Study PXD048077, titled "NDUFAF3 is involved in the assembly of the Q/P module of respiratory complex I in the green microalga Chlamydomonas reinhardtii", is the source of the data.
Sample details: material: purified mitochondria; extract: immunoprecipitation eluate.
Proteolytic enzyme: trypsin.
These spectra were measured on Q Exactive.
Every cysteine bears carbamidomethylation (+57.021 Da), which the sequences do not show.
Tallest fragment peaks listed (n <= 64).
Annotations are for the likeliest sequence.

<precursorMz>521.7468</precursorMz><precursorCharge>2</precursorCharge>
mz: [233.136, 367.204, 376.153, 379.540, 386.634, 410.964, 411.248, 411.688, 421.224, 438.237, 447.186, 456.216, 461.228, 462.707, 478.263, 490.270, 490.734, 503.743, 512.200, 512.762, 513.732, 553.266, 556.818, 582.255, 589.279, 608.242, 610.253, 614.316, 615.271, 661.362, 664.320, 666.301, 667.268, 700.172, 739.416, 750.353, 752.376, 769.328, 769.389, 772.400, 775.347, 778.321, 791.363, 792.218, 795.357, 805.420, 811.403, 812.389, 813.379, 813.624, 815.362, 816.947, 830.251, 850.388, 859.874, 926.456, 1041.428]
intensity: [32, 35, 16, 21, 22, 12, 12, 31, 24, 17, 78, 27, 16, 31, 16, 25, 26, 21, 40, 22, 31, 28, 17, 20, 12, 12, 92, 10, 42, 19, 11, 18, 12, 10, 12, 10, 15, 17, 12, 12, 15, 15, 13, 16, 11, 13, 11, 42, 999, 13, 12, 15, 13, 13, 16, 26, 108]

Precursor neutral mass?
Result 1041.479 Da; calc: (m/z − 1.00728) × 2.

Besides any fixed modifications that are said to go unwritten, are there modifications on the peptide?
No, none.

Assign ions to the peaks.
{"y3 +YGK": 367.204, "y4 +A": 438.237, "y5 +D": 553.266, "y7 +PY": 813.379, "y7-H2O": 795.357, "y8-NH3²⁺": 462.707, "internal-PYD": 376.153, "internal-PYDA": 447.186, "internal-PYDAY": 610.253, "internal-PYDAYG": 667.268}

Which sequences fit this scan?
* TQPYDAYGK 90%